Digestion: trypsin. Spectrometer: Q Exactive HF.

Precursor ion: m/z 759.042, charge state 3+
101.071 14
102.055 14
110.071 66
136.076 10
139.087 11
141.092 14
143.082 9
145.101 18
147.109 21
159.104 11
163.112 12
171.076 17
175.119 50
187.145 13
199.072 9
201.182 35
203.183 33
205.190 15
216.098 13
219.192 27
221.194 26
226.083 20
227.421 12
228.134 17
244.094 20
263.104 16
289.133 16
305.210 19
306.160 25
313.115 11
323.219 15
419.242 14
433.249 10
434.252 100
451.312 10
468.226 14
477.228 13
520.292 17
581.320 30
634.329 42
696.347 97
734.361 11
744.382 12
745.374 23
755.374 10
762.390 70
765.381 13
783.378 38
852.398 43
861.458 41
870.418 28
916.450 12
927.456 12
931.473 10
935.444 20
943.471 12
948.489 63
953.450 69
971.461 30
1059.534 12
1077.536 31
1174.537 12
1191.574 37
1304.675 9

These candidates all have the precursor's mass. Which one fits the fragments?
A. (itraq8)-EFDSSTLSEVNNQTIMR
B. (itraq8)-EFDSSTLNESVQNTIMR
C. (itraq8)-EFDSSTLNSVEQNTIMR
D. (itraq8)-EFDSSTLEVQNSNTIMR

(itraq8)-EFDSSTLNESVQNTIMR, option B. b and y ions matched to peaks: 13 for A, 17 for B, 15 for C and 13 for D.

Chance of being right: 0.99
What each peak is: 175.119 [y1], 306.160 [y2], 419.242 [y3], 520.292 [y4], 634.329 [y5], 762.390 [y6], 861.458 [y7], 948.489 [y8], 1077.536 [y9], 1191.574 [y10], 1304.675 [y11], 434.252 [b1], 581.320 [b2], 696.347 [b3], 783.378 [b4], 870.418 [b5], 971.461 [b6], 289.133 [y2-NH3], 744.382 [y6-H2O], 745.374 [y6-NH3], 931.473 [y8-NH3], 1059.534 [y9-H2O], 1174.537 [y10-NH3], 765.381 [b4-H2O], 852.398 [b5-H2O], 953.450 [b6-H2O], 943.471 [a6], 216.098 [internal NT], 226.083 [internal NE-H2O], 228.134 [internal LN], 244.094 [internal NE], 263.104 [internal FD], 101.071 [imm(Q)], 102.055 [imm(E)], 305.210 [cleaved tag]